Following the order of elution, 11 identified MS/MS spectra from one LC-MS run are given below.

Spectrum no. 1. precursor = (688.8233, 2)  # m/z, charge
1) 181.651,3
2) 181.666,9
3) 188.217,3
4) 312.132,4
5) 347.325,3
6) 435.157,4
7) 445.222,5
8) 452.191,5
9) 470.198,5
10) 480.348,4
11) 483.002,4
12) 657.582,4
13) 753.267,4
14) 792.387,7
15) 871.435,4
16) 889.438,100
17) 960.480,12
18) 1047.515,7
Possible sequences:
1. GGTNSAPGTATESAR, 90%
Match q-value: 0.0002; Order not fixed by the main ion series: G1-N4, G8-R15
What each peak is: 312.132 = b4-H2O+, 445.222 = y9++, 470.198 = b6-H2O+, 792.387 = y8+, 871.435 = y9-H2O+, 889.438 = y9+, 960.480 = y10+, 1047.515 = y11+

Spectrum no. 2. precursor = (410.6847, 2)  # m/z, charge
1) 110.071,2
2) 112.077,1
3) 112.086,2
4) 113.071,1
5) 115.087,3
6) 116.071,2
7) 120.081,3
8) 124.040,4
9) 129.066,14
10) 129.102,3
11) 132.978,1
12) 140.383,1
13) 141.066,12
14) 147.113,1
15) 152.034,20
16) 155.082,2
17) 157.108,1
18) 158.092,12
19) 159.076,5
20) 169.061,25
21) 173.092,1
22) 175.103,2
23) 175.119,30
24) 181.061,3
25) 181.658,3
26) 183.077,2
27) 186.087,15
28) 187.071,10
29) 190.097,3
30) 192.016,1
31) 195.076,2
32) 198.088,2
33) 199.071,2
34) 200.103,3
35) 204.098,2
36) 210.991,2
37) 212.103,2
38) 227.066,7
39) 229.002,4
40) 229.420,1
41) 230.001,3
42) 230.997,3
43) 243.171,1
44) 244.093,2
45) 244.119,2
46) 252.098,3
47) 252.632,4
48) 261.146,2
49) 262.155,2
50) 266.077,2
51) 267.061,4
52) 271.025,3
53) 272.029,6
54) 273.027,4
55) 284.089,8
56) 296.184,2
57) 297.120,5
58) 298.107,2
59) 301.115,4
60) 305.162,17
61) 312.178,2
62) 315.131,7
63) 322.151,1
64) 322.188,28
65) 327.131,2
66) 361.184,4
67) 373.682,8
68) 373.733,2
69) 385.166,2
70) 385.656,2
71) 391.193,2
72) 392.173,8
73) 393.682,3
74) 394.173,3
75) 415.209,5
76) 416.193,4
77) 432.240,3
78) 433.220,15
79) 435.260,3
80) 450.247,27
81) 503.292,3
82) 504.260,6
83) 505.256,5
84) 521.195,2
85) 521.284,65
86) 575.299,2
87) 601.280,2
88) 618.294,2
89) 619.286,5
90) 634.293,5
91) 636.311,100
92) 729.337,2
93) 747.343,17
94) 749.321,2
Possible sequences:
1. ADELGC[+57.0215]R, 95%
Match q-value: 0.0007; Order not fixed by the main ion series: G5-C6
What each peak is: 112.086 = imm(R-NH3), 157.108 = y1-H2O+, 158.092 = y1-NH3+, 159.076 = a2+, 169.061 = b2-H2O+, 175.119 = y1+, 187.071 = b2+, 298.107 = b3-H2O+, 392.173 = y3+, 505.256 = y4+, 634.293 = y5+, 749.321 = y6+
Further peaks fit a co-eluting peptide: GQDAQFR (2+, m/z 411.20): 186.087 = b2+, 301.115 = b3+, 322.188 = y2+, 450.247 = y3+, 521.284 = y4+, 636.311 = y5+

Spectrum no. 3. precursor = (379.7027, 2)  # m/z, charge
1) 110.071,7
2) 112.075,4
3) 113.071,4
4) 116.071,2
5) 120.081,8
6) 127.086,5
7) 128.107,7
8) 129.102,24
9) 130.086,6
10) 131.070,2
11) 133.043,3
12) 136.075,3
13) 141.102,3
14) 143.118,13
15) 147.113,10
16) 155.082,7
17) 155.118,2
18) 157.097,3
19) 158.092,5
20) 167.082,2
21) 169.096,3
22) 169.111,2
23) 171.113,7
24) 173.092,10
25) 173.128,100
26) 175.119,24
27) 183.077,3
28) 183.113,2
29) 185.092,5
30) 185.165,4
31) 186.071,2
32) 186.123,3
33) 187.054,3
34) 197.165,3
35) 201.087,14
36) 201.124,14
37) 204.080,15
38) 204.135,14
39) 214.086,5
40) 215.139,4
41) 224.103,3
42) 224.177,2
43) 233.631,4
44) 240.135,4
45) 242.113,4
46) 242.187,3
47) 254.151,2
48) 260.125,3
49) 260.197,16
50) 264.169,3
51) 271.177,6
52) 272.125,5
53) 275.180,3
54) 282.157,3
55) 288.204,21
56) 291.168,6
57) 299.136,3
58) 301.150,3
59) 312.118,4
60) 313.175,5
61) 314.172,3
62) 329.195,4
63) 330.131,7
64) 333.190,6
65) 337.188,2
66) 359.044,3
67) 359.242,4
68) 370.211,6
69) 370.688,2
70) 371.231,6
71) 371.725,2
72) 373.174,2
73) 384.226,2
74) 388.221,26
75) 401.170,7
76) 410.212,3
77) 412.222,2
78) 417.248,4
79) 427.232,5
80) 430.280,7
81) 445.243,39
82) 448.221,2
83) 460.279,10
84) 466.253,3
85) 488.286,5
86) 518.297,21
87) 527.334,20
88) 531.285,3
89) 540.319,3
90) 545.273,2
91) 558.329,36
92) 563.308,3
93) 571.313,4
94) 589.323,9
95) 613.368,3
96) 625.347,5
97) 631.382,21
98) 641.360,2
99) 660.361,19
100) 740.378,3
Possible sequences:
1. C[+57.0215]APAALR, 90%
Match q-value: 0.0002; Order not fixed by the main ion series: C1-A2
What each peak is: 133.043 = a1+, 158.092 = y1-NH3+, 175.119 = y1+, 204.080 = a2+, 264.169 = y5++, 271.177 = y2-NH3+, 288.204 = y2+, 359.242 = y3+, 430.280 = y4+, 527.334 = y5+
Further peaks fit a co-eluting peptide: TVLGPSGK (2+, m/z 379.72): 147.113 = y1+, 201.124 = b2+, 204.135 = y2+, 291.168 = y3+, 371.231 = b4+, 388.221 = y4+, 445.243 = y5+, 558.329 = y6+

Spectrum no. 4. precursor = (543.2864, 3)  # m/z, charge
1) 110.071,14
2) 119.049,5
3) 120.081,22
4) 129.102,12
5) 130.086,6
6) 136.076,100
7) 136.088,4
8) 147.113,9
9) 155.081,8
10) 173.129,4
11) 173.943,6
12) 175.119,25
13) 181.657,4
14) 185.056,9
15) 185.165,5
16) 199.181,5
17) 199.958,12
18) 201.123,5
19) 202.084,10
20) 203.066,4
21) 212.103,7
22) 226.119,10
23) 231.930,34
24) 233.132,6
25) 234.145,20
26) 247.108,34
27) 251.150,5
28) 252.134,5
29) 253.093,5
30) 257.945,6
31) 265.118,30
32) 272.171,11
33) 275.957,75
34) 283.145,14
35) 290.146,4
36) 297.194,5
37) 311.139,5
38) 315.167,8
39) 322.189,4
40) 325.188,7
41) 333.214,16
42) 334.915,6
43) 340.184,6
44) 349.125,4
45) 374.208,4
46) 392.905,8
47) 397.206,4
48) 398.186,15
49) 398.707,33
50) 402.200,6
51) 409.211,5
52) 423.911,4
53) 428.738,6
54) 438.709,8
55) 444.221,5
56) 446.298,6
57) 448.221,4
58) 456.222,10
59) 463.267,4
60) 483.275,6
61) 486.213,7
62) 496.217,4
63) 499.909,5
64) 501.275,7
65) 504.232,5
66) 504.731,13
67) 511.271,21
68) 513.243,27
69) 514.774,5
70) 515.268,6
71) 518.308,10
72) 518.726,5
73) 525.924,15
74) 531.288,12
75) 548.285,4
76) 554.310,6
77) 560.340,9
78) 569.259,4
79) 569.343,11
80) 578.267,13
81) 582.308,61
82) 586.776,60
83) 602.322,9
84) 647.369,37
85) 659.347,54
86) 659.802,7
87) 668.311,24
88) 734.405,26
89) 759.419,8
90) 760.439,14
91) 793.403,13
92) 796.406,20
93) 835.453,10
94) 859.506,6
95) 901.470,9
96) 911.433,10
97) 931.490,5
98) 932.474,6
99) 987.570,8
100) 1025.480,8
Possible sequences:
1. M[+15.9949]LHLAPNTSSNIVSK, 99%
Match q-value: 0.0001; Order not fixed by the main ion series: M1-H3
What each peak is: 110.071 = imm(H), 129.102 = y1-H2O+, 130.086 = y1-NH3+, 147.113 = y1+, 233.132 = a2+, 234.145 = y2+, 315.167 = int(SNI), 322.189 = int(HLA), 333.214 = y3+, 340.184 = b6++, 397.206 = b7++, 398.186 = b3+, 402.200 = int(SSNI), 446.298 = y4+, 483.275 = a4+, 511.271 = b4+, 514.774 = y10-H2O++, 515.268 = y10-NH3++, 518.308 = b5-CH4SO+, 554.310 = a5+, 560.340 = y5+, 582.308 = b5+, 647.369 = y6+, 734.405 = y7+, 793.403 = b7+, 835.453 = y8+, 931.490 = y9-H2O+, 932.474 = y9-NH3+
Further peaks fit a co-eluting peptide: EYYFNDHGAQIDR (3+, m/z 543.24): 175.119 = y1+, 290.146 = y2+, 531.288 = y4+, 602.322 = y5+, 659.347 = y6+, 796.406 = y7+, 911.433 = y8+, 1025.480 = y9+

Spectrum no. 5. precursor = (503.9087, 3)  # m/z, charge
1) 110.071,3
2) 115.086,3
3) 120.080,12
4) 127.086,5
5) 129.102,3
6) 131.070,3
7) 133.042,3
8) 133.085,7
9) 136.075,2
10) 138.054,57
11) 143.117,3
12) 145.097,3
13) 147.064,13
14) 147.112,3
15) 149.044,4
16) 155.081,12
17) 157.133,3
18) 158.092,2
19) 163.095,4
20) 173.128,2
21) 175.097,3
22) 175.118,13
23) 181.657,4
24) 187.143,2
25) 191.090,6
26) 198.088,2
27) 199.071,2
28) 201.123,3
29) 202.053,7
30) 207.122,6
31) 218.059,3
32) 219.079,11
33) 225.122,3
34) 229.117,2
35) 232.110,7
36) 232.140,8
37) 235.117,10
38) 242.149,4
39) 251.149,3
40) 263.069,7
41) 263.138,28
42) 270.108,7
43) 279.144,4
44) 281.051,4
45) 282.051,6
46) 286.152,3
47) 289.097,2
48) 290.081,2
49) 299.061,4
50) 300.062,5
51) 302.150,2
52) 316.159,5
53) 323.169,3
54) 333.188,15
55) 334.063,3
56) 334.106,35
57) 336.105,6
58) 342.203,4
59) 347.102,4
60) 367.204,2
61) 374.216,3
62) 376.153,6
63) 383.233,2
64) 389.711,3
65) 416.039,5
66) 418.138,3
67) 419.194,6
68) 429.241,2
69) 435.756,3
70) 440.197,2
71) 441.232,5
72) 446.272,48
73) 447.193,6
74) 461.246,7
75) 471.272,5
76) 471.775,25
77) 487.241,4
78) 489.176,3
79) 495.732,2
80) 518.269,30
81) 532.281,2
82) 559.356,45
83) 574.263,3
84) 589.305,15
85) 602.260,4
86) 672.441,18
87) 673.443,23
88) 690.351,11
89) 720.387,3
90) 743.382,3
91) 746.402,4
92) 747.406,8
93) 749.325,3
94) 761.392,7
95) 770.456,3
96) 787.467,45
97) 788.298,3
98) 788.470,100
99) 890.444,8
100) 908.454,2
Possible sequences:
1. AAGC[+57.0215]EIFATAGSAQR, 90%
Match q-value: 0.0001; Order not fixed by the main ion series: A1-E5, A13-Q14
What each peak is: 115.086 = a2+, 120.080 = imm(F), 133.042 = imm(C(cam)), 158.092 = y1-NH3+, 175.118 = y1+, 286.152 = y2-NH3+, 374.216 = y3+, 461.246 = y4+, 489.176 = b5+, 518.269 = y5+, 574.263 = a6+, 589.305 = y6+, 602.260 = b6+, 690.351 = y7+, 743.382 = y8-H2O+, 749.325 = b7+, 761.392 = y8+, 890.444 = y9-H2O+, 908.454 = y9+
Further peaks fit a co-eluting peptide: AM[+15.9949]DLILTGR (2+, m/z 503.27): 219.079 = b2+, 232.140 = y2+, 333.188 = y3+, 334.106 = b3+, 446.272 = y4+, 447.193 = b4+, 559.356 = y5+, 672.441 = y6+, 787.467 = y7+

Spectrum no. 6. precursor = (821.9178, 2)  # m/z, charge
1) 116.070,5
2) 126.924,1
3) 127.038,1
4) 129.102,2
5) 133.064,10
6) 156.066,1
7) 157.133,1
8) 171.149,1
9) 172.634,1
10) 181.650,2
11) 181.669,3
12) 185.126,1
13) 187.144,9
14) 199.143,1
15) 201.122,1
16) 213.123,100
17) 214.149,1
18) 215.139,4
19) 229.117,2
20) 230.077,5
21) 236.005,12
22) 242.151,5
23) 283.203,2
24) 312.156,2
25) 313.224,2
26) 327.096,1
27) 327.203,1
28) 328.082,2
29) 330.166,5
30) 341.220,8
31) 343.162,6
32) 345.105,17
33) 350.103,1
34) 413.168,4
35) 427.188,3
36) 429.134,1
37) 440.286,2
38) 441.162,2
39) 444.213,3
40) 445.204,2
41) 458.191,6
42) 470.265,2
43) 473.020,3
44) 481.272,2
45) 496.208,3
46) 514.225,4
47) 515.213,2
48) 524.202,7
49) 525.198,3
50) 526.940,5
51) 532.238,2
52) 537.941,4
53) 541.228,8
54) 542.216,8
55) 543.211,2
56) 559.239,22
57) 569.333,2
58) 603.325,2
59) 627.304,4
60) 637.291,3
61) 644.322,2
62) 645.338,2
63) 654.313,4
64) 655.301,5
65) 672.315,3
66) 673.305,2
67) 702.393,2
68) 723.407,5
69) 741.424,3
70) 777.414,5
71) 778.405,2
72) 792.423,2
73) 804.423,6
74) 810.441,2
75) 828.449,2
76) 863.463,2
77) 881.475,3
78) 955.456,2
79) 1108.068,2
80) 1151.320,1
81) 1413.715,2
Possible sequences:
1. GAIVVETASASNTAGTPP, 90%
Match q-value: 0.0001; Order not fixed by the main ion series: G1-I3, T7-A8, A10-T16
What each peak is: 116.070 = y1+, 213.123 = y2+, 242.151 = b3+, 312.156 = int(VET-H2O), 313.224 = a4+, 330.166 = int(VET), 341.220 = b4+, 440.286 = b5+, 569.333 = b6+, 723.407 = b8-H2O+, 741.424 = b8+, 810.441 = b9-H2O+, 828.449 = b9+, 881.475 = b10-H2O+, 955.456 = y11-H2O+

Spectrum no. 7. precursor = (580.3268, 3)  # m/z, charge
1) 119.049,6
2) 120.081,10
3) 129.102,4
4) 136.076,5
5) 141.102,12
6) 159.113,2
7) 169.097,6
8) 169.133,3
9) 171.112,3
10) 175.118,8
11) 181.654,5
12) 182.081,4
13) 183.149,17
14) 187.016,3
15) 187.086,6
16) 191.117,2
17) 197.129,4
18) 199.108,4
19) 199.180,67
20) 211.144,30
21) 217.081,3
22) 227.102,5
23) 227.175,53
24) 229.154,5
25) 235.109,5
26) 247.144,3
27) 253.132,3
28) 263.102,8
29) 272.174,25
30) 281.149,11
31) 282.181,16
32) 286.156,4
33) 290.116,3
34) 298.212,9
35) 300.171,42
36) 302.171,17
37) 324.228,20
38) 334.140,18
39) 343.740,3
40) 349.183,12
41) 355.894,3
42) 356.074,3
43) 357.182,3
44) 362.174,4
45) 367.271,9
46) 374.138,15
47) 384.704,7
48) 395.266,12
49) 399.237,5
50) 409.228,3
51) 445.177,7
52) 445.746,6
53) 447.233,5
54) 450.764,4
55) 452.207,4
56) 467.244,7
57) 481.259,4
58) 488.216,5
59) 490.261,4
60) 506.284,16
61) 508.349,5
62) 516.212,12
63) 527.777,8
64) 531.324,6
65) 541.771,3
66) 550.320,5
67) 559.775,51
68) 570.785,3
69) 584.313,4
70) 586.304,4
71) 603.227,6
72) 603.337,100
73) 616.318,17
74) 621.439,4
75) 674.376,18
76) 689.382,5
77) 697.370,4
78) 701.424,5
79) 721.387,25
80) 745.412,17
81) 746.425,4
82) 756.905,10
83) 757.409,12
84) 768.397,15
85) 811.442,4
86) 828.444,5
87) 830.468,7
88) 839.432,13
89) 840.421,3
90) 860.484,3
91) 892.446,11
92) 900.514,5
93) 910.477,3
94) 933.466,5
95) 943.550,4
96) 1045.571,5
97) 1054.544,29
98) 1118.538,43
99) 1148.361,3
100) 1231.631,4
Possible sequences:
1. LLAPLLPEM[+15.9949]AAPPHPR, 99%
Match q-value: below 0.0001; Order not fixed by the main ion series: P7-E8
What each peak is: 141.102 = int(AP-CO), 169.097 = int(AP), 175.118 = y1+, 183.149 = int(PL-CO), 199.108 = int(PE-CO), 199.180 = a2+, 211.144 = int(PL), 227.102 = int(PE), 227.175 = b2+, 272.174 = y2+, 282.181 = int(LAP), 290.116 = int(M[+15.9949]AA), 298.212 = b3+, 302.171 = y5++, 324.228 = int(PLL), 367.271 = a4+, 374.138 = int(PEM[+15.9949]), 395.266 = b4+, 409.228 = y3+, 445.177 = int(PEM[+15.9949]A), 481.259 = y13+++, 506.284 = y4+, 508.349 = b5+, 516.212 = int(PEM[+15.9949]AA), 527.777 = y10-CH4SO++, 550.320 = int(PLLPE), 559.775 = y10++, 586.304 = y5-NH3+, 603.337 = y5+, 616.318 = y11++, 621.439 = b6+, 674.376 = y6+, 689.382 = y13-CH4SO++, 721.387 = y13++, 745.412 = y7+, 756.905 = y14++, 757.409 = y14++ iso1, 828.444 = y8-CH4SO+, 892.446 = y8+, 1054.544 = y10-CH4SO+, 1118.538 = y10+, 1231.631 = y11+

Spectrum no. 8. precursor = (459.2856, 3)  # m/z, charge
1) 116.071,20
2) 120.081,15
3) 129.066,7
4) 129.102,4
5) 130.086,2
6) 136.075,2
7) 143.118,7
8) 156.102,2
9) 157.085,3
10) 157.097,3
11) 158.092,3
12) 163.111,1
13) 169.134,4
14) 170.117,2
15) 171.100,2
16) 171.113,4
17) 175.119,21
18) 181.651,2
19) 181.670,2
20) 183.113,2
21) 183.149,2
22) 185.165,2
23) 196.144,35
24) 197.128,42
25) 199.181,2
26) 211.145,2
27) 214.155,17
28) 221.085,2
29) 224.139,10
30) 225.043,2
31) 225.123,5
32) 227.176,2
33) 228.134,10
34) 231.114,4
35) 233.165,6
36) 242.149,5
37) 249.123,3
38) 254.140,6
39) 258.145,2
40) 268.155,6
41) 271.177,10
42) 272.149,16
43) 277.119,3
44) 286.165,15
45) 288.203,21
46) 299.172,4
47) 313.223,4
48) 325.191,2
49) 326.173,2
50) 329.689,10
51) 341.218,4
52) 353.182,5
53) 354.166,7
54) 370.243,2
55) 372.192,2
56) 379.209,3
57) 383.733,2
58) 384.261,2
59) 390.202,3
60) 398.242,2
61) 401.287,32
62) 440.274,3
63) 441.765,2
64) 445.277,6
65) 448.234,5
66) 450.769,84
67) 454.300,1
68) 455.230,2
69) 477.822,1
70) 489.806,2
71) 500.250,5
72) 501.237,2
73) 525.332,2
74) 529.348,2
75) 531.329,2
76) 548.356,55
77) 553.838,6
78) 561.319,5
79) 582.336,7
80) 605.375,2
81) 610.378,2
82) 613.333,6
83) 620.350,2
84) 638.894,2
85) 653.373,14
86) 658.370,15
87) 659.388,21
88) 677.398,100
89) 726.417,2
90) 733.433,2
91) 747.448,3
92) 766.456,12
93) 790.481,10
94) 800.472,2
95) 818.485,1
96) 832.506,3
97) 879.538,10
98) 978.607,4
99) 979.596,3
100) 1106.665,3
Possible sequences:
1. VGLGAVLIAHGLQK, 90%
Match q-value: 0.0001; Order not fixed by the main ion series: G11-K14
What each peak is: 129.102 = a2+, 130.086 = y1-NH3+, 157.097 = b2+, 258.145 = y2-NH3+, 370.243 = y3-H2O+, 383.733 = y7++, 398.242 = b5+, 440.274 = y8++, 445.277 = y4+, 489.806 = y9++, 525.332 = y10++, 553.838 = y11++, 582.336 = y5+, 610.378 = y12++, 638.894 = y13++, 653.373 = y6+, 766.456 = y7+, 879.538 = y8+, 978.607 = y9+, 1106.665 = y11+
Further peaks fit a co-eluting peptide: QIEFLIR (2+, m/z 459.77): 175.119 = y1+, 242.149 = b2+, 288.203 = y2+, 401.287 = y3+, 548.356 = y4+, 677.398 = y5+, 790.481 = y6+

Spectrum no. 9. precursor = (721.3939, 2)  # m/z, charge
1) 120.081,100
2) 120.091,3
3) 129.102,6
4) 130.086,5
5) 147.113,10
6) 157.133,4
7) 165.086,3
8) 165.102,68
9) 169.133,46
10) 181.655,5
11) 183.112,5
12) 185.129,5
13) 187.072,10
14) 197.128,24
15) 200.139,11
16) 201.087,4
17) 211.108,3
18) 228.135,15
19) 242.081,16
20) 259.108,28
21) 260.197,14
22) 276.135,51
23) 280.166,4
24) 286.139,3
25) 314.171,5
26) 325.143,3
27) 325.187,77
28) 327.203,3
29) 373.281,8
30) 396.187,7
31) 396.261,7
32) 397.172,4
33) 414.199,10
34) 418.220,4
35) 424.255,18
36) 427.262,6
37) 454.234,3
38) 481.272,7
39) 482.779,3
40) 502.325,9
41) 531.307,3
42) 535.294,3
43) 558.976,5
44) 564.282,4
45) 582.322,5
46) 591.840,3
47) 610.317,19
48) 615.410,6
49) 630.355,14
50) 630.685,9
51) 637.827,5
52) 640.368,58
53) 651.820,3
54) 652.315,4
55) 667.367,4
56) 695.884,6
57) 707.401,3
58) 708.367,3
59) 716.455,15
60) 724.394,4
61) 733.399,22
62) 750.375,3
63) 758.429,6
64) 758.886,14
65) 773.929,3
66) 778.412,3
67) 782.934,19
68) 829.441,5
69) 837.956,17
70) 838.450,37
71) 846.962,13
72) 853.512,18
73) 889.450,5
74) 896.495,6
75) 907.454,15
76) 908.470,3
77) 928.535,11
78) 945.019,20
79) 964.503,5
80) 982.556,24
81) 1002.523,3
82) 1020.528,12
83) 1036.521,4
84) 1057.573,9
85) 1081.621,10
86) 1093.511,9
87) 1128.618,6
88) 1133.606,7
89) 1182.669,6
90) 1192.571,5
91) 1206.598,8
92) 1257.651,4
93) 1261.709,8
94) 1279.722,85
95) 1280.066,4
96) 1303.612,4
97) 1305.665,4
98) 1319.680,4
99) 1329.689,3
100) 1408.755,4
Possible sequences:
1. IAEAEGLQVLGWR, 90%
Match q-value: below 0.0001; Order not fixed by the main ion series: I1-A2, G6-L7, Q8-V9, G11-R13
What each peak is: 157.133 = a2+, 185.129 = b2+, 314.171 = b3+, 418.220 = y3+, 531.307 = y4+, 758.429 = y6+, 928.535 = y8+, 1057.573 = y9+, 1128.618 = y10+, 1257.651 = y11+
Further peaks fit a co-eluting peptide: FQPVQVGEPTVEHTIEILK (3+, m/z 722.06): 147.113 = y1+, 260.197 = y2+, 276.135 = b2+, 373.281 = y3+, 502.325 = y4+, 615.410 = y5+, 716.455 = y6+, 853.512 = y7+, 982.556 = y8+, 1081.621 = y9+, 1182.669 = y10+, 1279.722 = y11+

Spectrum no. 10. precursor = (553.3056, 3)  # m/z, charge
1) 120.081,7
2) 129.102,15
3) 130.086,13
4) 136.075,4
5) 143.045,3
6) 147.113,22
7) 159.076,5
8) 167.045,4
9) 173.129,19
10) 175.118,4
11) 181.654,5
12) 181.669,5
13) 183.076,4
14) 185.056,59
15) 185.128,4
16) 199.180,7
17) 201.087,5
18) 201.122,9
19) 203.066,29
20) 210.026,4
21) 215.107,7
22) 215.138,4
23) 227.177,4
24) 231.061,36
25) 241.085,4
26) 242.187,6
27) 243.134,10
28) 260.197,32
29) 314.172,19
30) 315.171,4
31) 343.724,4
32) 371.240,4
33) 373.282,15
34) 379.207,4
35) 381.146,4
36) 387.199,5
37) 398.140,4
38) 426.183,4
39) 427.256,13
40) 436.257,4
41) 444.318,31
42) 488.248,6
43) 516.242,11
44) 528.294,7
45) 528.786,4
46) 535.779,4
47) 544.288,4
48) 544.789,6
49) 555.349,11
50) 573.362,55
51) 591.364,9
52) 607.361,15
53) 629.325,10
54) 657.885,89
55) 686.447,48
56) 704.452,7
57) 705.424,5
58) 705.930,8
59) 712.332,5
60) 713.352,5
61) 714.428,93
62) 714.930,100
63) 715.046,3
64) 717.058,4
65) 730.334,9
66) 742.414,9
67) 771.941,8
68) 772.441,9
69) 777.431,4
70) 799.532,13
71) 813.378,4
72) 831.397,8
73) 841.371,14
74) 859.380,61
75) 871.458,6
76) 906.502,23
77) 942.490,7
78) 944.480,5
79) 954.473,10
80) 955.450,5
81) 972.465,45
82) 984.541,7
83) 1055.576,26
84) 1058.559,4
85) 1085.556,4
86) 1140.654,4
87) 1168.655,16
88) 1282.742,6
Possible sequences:
1. DDLTREELLEALLK, 99%
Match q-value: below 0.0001; Order not fixed by the main ion series: R5-E6
What each peak is: 129.102 = y1-H2O+, 130.086 = y1-NH3+, 147.113 = y1+, 183.076 = int(EA-H2O), 185.128 = int(AL), 199.180 = int(LL-CO), 201.087 = int(EA), 203.066 = a2+, 215.138 = int(LT), 227.177 = int(LL), 231.061 = b2+, 242.187 = y2-H2O+, 243.134 = int(EL), 260.197 = y2+, 314.172 = int(LEA), 343.724 = y6++, 371.240 = int(LTR), 373.282 = y3+, 387.199 = int(TRE), 427.256 = int(LLEA), 444.318 = y4+, 516.242 = int(TREE), 555.349 = y5-H2O+, 573.362 = y5+, 607.361 = y10++, 657.885 = y11++, 686.447 = y6+, 705.424 = y12-H2O++, 705.930 = y12-H2O++ iso1, 712.332 = b6-H2O+, 714.428 = y12++, 714.930 = y12++ iso1, 730.334 = b6+, 771.941 = y13++, 772.441 = y13++ iso1, 799.532 = y7+, 841.371 = b7-H2O+, 859.380 = b7+, 972.465 = b8+, 1085.556 = b9+

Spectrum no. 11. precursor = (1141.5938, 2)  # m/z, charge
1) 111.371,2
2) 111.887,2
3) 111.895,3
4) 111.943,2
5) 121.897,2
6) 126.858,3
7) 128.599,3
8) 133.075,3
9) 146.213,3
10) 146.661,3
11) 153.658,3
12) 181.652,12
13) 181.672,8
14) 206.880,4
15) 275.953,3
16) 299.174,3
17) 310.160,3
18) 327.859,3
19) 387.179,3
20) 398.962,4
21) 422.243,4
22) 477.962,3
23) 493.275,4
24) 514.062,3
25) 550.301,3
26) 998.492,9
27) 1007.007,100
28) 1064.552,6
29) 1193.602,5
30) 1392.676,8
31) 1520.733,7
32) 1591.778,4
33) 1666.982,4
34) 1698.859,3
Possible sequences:
1. VAVPPNLAGAAQEALEAYAAAER, 90%
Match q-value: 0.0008; Order not fixed by the main ion series: V1-V3, P4-L7, G9-A10, A11-Q12, A14-R23
What each peak is: 299.174 = int(NLA), 422.243 = int(PPNL), 493.275 = int(PPNLA), 550.301 = int(PPNLAG), 998.492 = y20-NH3++, 1007.007 = y20++, 1064.552 = y10+, 1193.602 = y11+, 1392.676 = y13+, 1520.733 = y15+, 1591.778 = y16+

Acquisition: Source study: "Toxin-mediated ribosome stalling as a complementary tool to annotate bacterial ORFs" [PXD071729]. Organism of origin: Mycobacterium tuberculosis H37Rv. Protein cleavage by trypsin. Instrument used: Orbitrap Eclipse.